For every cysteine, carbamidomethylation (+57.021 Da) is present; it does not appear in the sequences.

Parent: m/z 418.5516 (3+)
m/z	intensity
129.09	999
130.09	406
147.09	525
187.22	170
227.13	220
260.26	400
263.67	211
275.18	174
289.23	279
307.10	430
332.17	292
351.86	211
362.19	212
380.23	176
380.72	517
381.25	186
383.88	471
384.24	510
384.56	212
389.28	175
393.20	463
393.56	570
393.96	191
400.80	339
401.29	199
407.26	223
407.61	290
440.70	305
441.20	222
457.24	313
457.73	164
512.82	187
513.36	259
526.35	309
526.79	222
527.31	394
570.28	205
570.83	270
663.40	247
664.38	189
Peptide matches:
1. NPELHHHEIK - confident
PTMs: none
Theoretical neutral mass: 1252.6313 Da
Intensity explained: 38%
Protein: Peptidase S8 and S53 subtilisin kexin sedolisin (Nmar_0393, A9A590)
Location: 403-412
Order not fixed by the main ion series: P2-E3
Interpreted peaks: 129.09 is y1-H2O; 147.09 is y1; 260.26 is y2; 263.67 is y4(2+); 332.17 is y5(2+) or b8(3+); 380.72 is y9(3+); 389.28 is y3; 400.80 is y6(2+); 457.24 is y7(2+); 512.82 is y8-H2O(2+); 526.35 is y4; 570.28 is y9(2+); 663.40 is y5

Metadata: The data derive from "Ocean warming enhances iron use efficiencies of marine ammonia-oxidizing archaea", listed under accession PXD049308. The material is from Nitrosopumilus maritimus SCM1. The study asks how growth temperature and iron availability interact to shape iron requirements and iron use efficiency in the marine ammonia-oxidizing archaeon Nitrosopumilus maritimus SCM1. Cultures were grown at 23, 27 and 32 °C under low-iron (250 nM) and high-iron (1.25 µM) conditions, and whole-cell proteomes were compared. Sample conditions: strain: SCM1; material: whole cells; medium: trace metal clean medium with 1 mM ammonia. Proteolytic enzyme: trypsin. The data come from Orbitrap Fusion. Low-resolution MS/MS; allow 0.5 m/z on fragment masses.